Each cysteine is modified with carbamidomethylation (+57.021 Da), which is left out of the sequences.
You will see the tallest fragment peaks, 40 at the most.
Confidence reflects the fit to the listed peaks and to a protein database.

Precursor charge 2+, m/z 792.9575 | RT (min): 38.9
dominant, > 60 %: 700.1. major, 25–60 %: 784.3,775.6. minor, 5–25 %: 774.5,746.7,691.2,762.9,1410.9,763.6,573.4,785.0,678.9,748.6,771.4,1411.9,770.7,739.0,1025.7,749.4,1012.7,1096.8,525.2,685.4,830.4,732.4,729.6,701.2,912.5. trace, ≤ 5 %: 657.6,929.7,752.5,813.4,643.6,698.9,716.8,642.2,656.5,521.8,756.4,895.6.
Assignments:
| m/z | ion |
|---|---|
| 573.4 | y4 |
| 830.4 | y6 |
| 929.7 | y7 |
| 643.6 | y11++ |
| 700.1 | y12++ |
| 656.5 | b7 |
| 1012.7 | b10 |
| 1410.9 | b13 |
| 685.4 | y5-NH3 |
| 813.4 | y6-NH3 |
| 912.5 | y7-NH3 |
| 1025.7 | y8-NH3 |
| 1096.8 | y9-NH3 |
| 691.2 | y12-H2O++ |
| 525.2 | b6-H2O |
| 784.3 | prec-H2O++ |
| 1411.9 | b13 iso1 |
Ranking:
- ADITAALVKELRER, probability 99%
Modifications: none | Calculated monoisotopic mass: 1583.8995 Da | Bonds covered: 6 of 13 | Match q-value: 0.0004 | Order not fixed by the main ion series: A1-D2, T4-L7, K9-E10, L11-E13

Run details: The sample was digested using trypsin. The instrument in this experiment was LTQ Orbitrap Elite; ions were fragmented by CID. Fragment masses are of low resolution, good to about 0.5 m/z.